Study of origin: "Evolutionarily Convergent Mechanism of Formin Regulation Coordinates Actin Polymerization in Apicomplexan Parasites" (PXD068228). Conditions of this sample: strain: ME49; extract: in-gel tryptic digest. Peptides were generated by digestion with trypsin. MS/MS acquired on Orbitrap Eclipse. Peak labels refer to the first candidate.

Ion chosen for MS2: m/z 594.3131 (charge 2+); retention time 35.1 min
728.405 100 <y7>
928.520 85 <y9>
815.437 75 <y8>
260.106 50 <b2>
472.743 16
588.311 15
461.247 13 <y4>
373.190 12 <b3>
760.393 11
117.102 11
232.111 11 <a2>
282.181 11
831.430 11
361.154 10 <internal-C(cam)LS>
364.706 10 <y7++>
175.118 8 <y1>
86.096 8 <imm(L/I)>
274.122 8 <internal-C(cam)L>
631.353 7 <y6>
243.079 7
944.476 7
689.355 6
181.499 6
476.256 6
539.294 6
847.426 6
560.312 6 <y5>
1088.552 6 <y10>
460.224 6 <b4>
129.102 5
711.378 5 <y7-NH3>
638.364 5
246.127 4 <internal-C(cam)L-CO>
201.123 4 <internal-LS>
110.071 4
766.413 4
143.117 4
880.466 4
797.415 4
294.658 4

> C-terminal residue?
Arginine (R)

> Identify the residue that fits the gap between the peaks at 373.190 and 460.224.
The gap is 87.034, which matches serine (S), residue mass 87.032.

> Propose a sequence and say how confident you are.
* VC(cam)LSPAVGTQR, 99%

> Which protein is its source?
C3H1-type domain-containing protein (TGME49_306400, S8G6X4), residues 258 to 268.

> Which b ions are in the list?
b2, b3 and b4.